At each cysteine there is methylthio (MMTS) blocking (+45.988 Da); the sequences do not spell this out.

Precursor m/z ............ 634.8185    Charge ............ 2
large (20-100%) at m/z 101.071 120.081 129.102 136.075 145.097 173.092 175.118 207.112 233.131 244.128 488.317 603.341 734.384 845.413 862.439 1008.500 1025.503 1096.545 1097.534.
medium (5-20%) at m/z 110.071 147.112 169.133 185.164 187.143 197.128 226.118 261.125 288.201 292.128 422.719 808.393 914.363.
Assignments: y1 (175.12) | y2 (288.20) | y4 (488.32) | y5 (603.34) | y6 (734.38) | y7 (862.44) | y8 (1025.50) | y9 (1096.55) | b2 (173.09) | b3 (244.13) | y7-NH3 (845.41) | y7-H2O++ (422.72) | b3-H2O (226.12) | a2 (145.10) | int(YQ) (292.13) | imm. Q (101.07) | imm. Y (136.08)
Top hit: TAAYQMDSLLR, 0.99
Precursor mass error: -0.5 ppm | Intensity explained: 73% | Bond coverage: 8 of 10 | Taxon: Saccharomyces cerevisiae | Observed mass: 1267.622 Da | Order not shown by the fragments: T1-A2, S8-L9

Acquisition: Sample origin: Saccharomyces cerevisiae. Sample details: material: whole cell lysate, affinity pulldown eluate; medium: YPD; time: mid-exponential phase. The proteins were cleaved with trypsin. Note that the instrument was Q Exactive.